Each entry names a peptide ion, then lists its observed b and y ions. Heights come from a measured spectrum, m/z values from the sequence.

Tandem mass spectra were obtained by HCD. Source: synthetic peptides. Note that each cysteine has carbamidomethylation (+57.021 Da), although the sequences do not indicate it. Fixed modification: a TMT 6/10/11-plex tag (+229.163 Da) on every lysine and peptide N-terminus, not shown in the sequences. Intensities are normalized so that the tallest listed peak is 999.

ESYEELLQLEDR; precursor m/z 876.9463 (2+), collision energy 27
175.12 / 999 "y1", 290.15 / 509 "y2", 359.21 / 450 "b1", 419.19 / 60 "y3", 446.24 / 170 "b2", 532.27 / 100 "y4", 609.31 / 100 "b3", 660.33 / 100 "y5", 738.35 / 200 "b4", 773.42 / 110 "y6",
867.39 / 350 "b5", 886.50 / 180 "y7", 980.48 / 230 "b6", 1015.54 / 130 "y8", 1093.56 / 180 "b7", 1144.58 / 60 "y9", 1221.62 / 130 "b8", 1307.65 / 50 "y10", 1334.70 / 60 "b9", 1394.68 / 150 "y11",
1463.75 / 90 "b10", 1578.77 / 190 "b11"

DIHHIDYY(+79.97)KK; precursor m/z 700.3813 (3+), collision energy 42
298.17 / 10 "b3++", 345.20 / 999 "b1", 366.70 / 80 "b4++", 367.27 / 30 "y2++", 376.28 / 260 "y1", 458.28 / 549 "b2", 480.76 / 90 "b6++", 488.79 / 10 "y3++", 570.32 / 160 "y4++", 595.34 / 769 "b3",
627.83 / 80 "y5++", 684.37 / 60 "y6++", 732.40 / 240 "b4", 733.53 / 50 "y2", 752.90 / 50 "y7++", 821.43 / 20 "y8++", 845.48 / 70 "b5", 877.97 / 20 "y9++", 960.51 / 110 "b6", 976.56 / 20 "y3",
1123.57 / 10 "b7", 1139.63 / 30 "y4", 1254.65 / 20 "y5"

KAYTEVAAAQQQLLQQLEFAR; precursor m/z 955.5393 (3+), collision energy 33
175.12 / 110 "y1", 246.16 / 100 "y2", 294.22 / 10 "b1++", 329.74 / 20 "b2++", 393.22 / 190 "y3", 411.27 / 50 "b3++", 461.79 / 50 "b4++", 522.27 / 160 "y4", 526.31 / 529 "b5++", 575.85 / 569 "b6++",
587.43 / 60 "b1", 611.37 / 999 "b7++", 635.35 / 130 "y5", 646.88 / 959 "b8++", 658.47 / 30 "b2", 682.40 / 529 "b9++", 746.43 / 340 "b10++", 763.41 / 180 "y6", 810.46 / 210 "b11++", 821.53 / 30 "b3",
874.49 / 250 "b12++", 891.47 / 260 "y7", 931.03 / 100 "b13++", 987.57 / 40 "b14++", 1004.55 / 300 "y8", 1051.62 / 110 "b5", 1115.63 / 20 "b16++", 1117.64 / 190 "y9", 1150.69 / 90 "b6", 1221.72 / 110 "b7",
1245.69 / 160 "y10", 1292.76 / 110 "b8", 1363.80 / 90 "b9", 1373.75 / 110 "y11", 1491.86 / 30 "b10", 1501.81 / 50 "y12", 1572.85 / 40 "y13", 1619.92 / 10 "b11", 1643.89 / 20 "y14", 1714.92 / 10 "y15"

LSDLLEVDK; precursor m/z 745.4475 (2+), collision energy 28
343.25 / 280 "b1", 376.28 / 999 "y1", 430.29 / 100 "b2", 491.30 / 200 "y2", 545.31 / 719 "b3", 590.37 / 220 "y3", 658.40 / 190 "b4", 719.41 / 260 "y4", 771.48 / 240 "b5", 832.50 / 200 "y5",
900.52 / 220 "b6", 945.58 / 559 "y6", 999.59 / 140 "b7", 1060.61 / 50 "y7", 1114.62 / 470 "b8", 1147.64 / 170 "y8"

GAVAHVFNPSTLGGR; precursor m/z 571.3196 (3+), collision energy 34
120.08 / 30 "F immonium", 175.12 / 30 "y1", 289.16 / 30 "y3", 333.20 / 999 "b5++", 344.19 / 40 "y7++", 358.23 / 20 "b2", 382.73 / 260 "b6++", 402.25 / 20 "y4", 456.27 / 60 "b7++", 457.30 / 50 "b3",
503.29 / 20 "y5", 513.29 / 100 "b8++", 528.33 / 430 "b4", 590.33 / 30 "y6", 665.39 / 80 "b5", 687.38 / 200 "y7", 801.42 / 90 "y8", 948.49 / 130 "y9", 1047.56 / 30 "y10"